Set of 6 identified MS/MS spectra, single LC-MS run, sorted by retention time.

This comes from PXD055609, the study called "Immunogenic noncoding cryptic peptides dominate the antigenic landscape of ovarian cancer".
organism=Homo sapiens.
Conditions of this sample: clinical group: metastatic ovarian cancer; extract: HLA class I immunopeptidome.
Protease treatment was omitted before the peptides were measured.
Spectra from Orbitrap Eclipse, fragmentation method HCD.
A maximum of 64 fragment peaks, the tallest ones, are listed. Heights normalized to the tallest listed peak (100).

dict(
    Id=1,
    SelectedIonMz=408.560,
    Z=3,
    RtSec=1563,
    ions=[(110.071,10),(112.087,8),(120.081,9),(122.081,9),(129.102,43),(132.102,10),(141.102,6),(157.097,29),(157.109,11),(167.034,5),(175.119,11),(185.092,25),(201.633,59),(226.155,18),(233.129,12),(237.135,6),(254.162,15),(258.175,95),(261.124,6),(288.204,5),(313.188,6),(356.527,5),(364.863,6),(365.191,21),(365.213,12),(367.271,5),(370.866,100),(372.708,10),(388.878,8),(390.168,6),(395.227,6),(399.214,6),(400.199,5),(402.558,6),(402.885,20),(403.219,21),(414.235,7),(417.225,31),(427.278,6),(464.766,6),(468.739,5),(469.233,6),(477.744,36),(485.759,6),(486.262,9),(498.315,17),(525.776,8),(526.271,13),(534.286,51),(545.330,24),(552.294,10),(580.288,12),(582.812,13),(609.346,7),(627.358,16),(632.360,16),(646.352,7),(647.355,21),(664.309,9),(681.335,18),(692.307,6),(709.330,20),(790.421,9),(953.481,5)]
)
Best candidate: RPYYEARRL
Confidence: high, 99%
Fragment assignments: {"258.18": "y4²⁺", "534.29": "y8²⁺", "417.23": "b3", "403.22": "precursor-NH3³⁺ iso1", "709.33": "b5", "402.89": "precursor-NH3³⁺", "681.34": "a5", "498.32": "y4-NH3", "627.36": "y5-NH3", "254.16": "b2", "580.29": "b4", "552.29": "a4", "132.10": "y1", "790.42": "y6-NH3", "525.78": "y8-NH3²⁺", "112.09": "imm R-NH3", "692.31": "b5-NH3", "485.76": "y7²⁺", "395.23": "y6-H2O²⁺", "399.21": "b3-H2O", "402.56": "precursor-H2O³⁺", "427.28": "y3-NH3", "237.14": "b2-NH3", "288.20": "y2", "953.48": "y7-NH3", "400.20": "b3-NH3", "468.74": "b7²⁺", "356.53": "y8³⁺"}

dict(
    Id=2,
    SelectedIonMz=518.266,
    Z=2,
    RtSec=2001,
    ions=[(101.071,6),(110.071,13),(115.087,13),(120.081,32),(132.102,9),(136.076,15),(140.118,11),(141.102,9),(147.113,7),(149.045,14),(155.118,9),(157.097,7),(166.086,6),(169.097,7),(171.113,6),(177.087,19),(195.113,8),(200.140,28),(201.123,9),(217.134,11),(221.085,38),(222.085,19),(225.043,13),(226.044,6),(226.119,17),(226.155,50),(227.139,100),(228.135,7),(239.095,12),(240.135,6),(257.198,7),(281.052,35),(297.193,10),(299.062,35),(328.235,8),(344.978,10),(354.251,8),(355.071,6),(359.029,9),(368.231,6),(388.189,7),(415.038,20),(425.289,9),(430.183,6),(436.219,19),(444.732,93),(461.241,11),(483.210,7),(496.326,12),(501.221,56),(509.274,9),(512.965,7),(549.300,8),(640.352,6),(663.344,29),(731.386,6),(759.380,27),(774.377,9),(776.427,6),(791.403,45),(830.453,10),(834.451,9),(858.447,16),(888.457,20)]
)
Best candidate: FPQNSRSSL
Confidence: high, 99%
Fragment assignments: {"444.73": "y8²⁺", "791.40": "y7", "120.08": "imm F", "663.34": "y6", "888.46": "y8", "436.22": "y8-NH3²⁺", "217.13": "a2", "201.12": "y2-H2O", "132.10": "y1", "774.38": "y7-NH3", "549.30": "y5", "101.07": "imm Q"}

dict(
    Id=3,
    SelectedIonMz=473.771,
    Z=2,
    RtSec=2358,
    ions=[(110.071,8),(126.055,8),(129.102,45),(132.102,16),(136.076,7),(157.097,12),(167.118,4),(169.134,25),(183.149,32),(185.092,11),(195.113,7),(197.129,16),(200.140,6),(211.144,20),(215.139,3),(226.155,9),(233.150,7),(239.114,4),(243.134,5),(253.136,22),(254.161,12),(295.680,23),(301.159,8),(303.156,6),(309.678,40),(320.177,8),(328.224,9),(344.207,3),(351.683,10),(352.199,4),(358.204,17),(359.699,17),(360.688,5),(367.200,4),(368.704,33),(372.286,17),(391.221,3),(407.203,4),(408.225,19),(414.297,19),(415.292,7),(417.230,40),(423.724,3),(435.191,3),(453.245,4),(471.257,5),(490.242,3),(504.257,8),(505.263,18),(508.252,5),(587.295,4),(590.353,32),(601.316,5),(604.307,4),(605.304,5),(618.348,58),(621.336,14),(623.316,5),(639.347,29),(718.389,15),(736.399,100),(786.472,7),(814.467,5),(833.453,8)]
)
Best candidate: IPPPATHTL
Confidence: high, 99%
Fragment assignments: {"736.40": "y7", "417.23": "y8²⁺", "368.70": "y7²⁺", "183.15": "a2", "639.35": "y6", "211.14": "b2", "408.23": "b8²⁺", "359.70": "y7-H2O²⁺", "132.10": "y1", "718.39": "y7-H2O", "621.34": "y6-H2O", "504.26": "int(PPATH)", "320.18": "y6²⁺", "110.07": "imm H", "833.45": "y8", "195.11": "int(PP)", "233.15": "y2", "605.30": "int(PPATHT)", "471.26": "y4", "508.25": "int(PATHT)", "239.11": "int(TH)", "453.25": "y4-H2O", "367.20": "int(PPAT)", "407.20": "int(PATH)", "167.12": "int(PP-CO)", "352.20": "y3-H2O", "215.14": "y2-H2O"}

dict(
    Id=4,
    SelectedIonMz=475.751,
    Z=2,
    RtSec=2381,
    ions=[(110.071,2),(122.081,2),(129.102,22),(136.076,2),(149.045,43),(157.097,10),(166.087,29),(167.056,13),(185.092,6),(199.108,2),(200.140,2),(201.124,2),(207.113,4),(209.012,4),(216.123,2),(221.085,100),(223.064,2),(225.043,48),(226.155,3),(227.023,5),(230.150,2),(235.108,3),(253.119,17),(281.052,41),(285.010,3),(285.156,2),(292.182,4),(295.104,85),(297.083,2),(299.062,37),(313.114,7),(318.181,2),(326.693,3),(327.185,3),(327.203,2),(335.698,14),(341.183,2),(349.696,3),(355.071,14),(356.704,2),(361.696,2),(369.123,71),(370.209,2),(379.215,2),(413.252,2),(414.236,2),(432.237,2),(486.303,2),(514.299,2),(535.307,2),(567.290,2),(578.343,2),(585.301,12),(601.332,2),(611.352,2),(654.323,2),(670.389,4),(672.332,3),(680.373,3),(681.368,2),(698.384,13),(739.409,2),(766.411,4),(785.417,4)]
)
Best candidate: SPTKGNISF
Confidence: high, 99%
Fragment assignments: {"166.09": "y1", "253.12": "y2", "698.38": "b7", "585.30": "b6", "157.10": "a2", "185.09": "b2", "785.42": "b8", "670.39": "a7", "766.41": "y7", "235.11": "y2-H2O", "349.70": "b7²⁺", "680.37": "b7-H2O", "341.18": "b7-NH3²⁺", "432.24": "y8²⁺", "199.11": "b4-NH3²⁺", "567.29": "b6-H2O", "414.24": "b4"}

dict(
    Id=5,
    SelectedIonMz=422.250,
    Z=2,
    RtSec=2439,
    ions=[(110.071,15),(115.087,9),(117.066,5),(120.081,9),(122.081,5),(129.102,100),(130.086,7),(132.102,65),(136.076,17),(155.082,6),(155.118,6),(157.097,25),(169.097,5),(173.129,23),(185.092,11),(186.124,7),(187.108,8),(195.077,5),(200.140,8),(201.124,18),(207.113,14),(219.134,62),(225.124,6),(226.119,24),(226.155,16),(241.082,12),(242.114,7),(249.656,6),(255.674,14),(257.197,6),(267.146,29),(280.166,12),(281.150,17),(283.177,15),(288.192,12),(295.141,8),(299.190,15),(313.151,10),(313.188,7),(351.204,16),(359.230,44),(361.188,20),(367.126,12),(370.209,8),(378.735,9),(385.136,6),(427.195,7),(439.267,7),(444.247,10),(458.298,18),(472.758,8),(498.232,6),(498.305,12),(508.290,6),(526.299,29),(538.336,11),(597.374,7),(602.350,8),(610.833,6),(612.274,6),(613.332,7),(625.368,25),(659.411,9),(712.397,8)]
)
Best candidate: SPGKGVVSL
Confidence: high, 99%
Fragment assignments: {"132.10": "y1", "219.13": "y2", "526.30": "b6", "157.10": "a2", "625.37": "b7", "201.12": "y2-H2O", "283.18": "int(PGK)", "498.31": "a6", "538.34": "int(PGKGVV)", "185.09": "b2", "378.74": "y8²⁺", "659.41": "y7", "370.21": "b4", "712.40": "b8", "242.11": "b3", "439.27": "int(PGKGV)", "313.19": "b7²⁺", "597.37": "a7", "508.29": "b6-H2O"}

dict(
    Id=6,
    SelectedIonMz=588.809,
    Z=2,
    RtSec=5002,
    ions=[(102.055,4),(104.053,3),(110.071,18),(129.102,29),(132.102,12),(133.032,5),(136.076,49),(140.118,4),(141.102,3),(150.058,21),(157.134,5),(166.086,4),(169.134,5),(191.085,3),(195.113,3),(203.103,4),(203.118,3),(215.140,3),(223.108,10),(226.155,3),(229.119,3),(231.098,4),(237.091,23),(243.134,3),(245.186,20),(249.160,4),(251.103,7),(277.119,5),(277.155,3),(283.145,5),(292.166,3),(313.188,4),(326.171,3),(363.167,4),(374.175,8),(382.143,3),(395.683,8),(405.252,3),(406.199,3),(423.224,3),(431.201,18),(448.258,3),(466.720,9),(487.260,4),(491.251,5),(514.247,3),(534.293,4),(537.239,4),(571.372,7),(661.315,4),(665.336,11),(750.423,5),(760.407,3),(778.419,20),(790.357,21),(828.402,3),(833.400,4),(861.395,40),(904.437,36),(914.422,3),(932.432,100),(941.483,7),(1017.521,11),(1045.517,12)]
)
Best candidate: RPMEFEAALL
Confidence: high, 99%
Fragment assignments: {"932.43": "b8", "861.40": "b7", "904.44": "a8", "790.36": "b6", "245.19": "y2", "431.20": "b7²⁺", "132.10": "y1", "1045.52": "b9", "1017.52": "a9", "466.72": "b8²⁺", "395.68": "b6²⁺", "833.40": "a7", "661.32": "b5", "102.06": "imm E", "104.05": "imm M", "514.25": "b4", "914.42": "b8-H2O"}
Probably mixed in: KYLEMIYSM, charge 2, m/z 589.29; its peaks: y1 150.06, y2 237.09, b2 292.17, b3 405.25, b4 534.29, b5 665.34, b6 778.42, b7 941.48